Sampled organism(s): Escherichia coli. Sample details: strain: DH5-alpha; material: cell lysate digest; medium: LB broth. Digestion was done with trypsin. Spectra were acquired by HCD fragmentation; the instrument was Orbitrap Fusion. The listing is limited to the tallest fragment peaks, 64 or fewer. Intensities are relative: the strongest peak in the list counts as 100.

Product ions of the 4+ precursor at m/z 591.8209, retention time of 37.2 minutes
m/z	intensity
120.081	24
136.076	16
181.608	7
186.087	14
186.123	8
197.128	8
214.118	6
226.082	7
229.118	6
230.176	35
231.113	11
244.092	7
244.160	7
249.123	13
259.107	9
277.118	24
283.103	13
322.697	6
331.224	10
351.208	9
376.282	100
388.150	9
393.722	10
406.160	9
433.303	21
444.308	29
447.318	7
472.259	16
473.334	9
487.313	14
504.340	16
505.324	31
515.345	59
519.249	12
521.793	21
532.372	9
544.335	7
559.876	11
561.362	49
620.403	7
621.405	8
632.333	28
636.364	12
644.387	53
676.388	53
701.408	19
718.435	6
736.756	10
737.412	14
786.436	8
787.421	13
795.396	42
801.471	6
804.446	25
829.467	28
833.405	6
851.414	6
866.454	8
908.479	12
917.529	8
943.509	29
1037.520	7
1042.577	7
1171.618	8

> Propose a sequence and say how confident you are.
[TMT6plex]-TLAEGQNVEFEIQDGQK[TMT6plex]
Estimated confidence: 0.99
Other contenders: none in contention

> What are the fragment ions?
Imm-F at 120.08 | int. GQ at 186.09 | int. NV-CO at 186.12 | int. NV at 214.12 | int. VE at 229.12 | int. QD at 244.09 | y2-NH3²⁺ at 244.16 | int. EF-CO at 249.12 | int. EF-H2O at 259.11 | int. EF at 277.12 | b1 at 331.22 | y1 at 376.28 | y5-H2O²⁺ at 393.72 | b2 at 444.31 | y2-NH3 at 487.31 | y2 at 504.34 | b3 at 515.35 | int. EFEI at 519.25 | y3-NH3 at 544.34 | y3 at 561.36 | b4 at 644.39 | y4 at 676.39 | b5 at 701.41 | y5-H2O at 786.44 | y5-NH3 at 787.42 | a6 at 801.47 | y5 at 804.45 | b6 at 829.47 | y6 at 917.53 | b7 at 943.51 | b8 at 1042.58 | b9 at 1171.62

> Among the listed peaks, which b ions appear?
b1, b2, b3, b4, b5, b6, b7, b8 and b9.

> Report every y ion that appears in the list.
y1, y2, y3, y4, y5 and y6.